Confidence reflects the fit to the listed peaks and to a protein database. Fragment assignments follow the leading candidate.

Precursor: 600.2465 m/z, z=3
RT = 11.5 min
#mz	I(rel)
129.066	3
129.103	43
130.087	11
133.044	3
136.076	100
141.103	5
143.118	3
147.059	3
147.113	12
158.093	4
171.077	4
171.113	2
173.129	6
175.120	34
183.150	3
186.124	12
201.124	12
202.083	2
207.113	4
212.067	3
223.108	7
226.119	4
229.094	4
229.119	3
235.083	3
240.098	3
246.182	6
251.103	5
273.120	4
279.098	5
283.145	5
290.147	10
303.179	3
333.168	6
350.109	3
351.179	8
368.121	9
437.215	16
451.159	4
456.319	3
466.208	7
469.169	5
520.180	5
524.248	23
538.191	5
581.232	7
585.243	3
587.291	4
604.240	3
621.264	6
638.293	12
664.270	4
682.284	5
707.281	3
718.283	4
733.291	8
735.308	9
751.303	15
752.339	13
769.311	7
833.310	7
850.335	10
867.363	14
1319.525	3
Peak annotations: 175.120 (y1) | 290.147 (y2) | 437.215 (y3) | 524.248 (y4) | 638.293 (y5) | 752.339 (y6) | 867.363 (y7) | 351.179 (b3) | 466.208 (b4) | 581.232 (b5) | 682.284 (b6) | 769.311 (b7) | 158.093 (y1-NH3) | 273.120 (y2-NH3) | 621.264 (y5-NH3) | 735.308 (y6-NH3) | 850.335 (y7-NH3) | 333.168 (b3-H2O) | 664.270 (b6-H2O) | 751.303 (b7-H2O) | 186.124 (a2) | 202.083 (internal NS) | 223.108 (internal SY-CO) | 229.094 (internal NN) | 251.103 (internal SY) | 279.098 (internal YD) | 368.121 (internal HDD) | 469.169 (internal HDDT) | 136.076 (immonium Y)
Assignment: NVHDDTSYDNNSFDR
Probability: 99%
Modifications: none
Elemental formula: C73H103N23O31
Calculated monoisotopic mass: 1797.7190 Da
Error: -0.8 ppm
Explained intensity: 65%
Bonds covered: 12 of 14
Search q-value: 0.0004
Protein: RNA helicase (PF3D7_1227100, Q8I5E7)
Location: 140-154
Species: Plasmodium falciparum
Stretches of unproven order: N1-H3

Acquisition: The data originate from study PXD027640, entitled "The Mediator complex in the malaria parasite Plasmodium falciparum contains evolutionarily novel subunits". The sample originates from Plasmodium falciparum 3D7. The sample: strain: 3D7; genotype: PfMed31 HA-tagged; treatment: bait: PfMed31-HA. Digestion protease: trypsin. The instrument used was Q Exactive.